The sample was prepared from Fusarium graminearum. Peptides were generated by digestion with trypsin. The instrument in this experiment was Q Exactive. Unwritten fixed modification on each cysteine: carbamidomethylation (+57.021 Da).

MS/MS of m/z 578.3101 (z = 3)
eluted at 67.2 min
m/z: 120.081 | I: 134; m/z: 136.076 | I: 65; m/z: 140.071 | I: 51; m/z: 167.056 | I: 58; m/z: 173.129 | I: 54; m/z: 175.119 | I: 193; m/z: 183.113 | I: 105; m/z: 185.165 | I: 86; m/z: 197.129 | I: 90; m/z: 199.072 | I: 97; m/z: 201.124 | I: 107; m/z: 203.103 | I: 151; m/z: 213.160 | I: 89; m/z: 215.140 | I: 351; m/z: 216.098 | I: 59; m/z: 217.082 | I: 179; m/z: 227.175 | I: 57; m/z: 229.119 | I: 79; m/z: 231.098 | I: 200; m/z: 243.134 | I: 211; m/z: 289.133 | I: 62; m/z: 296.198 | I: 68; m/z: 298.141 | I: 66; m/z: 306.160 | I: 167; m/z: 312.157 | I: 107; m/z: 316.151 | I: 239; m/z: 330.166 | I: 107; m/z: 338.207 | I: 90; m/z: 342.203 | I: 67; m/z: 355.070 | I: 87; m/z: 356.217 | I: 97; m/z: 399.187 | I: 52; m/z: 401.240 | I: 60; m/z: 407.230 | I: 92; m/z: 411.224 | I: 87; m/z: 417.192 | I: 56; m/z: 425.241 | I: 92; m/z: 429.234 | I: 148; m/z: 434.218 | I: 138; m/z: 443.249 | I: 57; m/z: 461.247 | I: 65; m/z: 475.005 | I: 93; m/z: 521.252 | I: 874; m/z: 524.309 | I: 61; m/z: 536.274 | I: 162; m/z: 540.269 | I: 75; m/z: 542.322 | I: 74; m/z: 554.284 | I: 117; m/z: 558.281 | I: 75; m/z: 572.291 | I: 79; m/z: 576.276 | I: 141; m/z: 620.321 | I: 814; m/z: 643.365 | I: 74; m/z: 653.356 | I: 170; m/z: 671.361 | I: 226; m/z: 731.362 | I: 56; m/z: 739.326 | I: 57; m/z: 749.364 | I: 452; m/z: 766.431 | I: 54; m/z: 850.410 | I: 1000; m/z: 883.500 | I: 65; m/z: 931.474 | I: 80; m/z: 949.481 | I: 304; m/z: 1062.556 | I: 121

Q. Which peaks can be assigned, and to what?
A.
mz,ion
175.12,y1
306.16,y2
434.22,y3
521.25,y4
620.32,y5
749.36,y6
850.41,y7
949.48,y8
1062.56,y9
243.13,b2
356.22,b3
443.25,b4
572.29,b5
671.36,b6
883.50,b8
289.13,y2-NH3
417.19,y3-NH3
731.36,y6-H2O
931.47,y8-H2O
338.21,b3-H2O
425.24,b4-H2O
554.28,b5-H2O
653.36,b6-H2O
766.43,b7-H2O
215.14,a2
643.37,a6
173.13,internal-LS-CO
183.11,internal-LS-H2O
185.17,internal-VL-CO
199.07,internal-SE-H2O
201.12,internal-LS
203.10,internal-TE-CO
213.16,internal-VL
216.10,internal-SQ
217.08,internal-SE
227.18,internal-LL
229.12,internal-EV
231.10,internal-TE
298.14,internal-SEV-H2O
312.16,internal-LSE-H2O
316.15,internal-SEV
330.17,internal-LSE
342.20,internal-EVL
429.23,internal-LSEV

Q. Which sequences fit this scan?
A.
1. ELLSEVLVTEVSQMR | 99%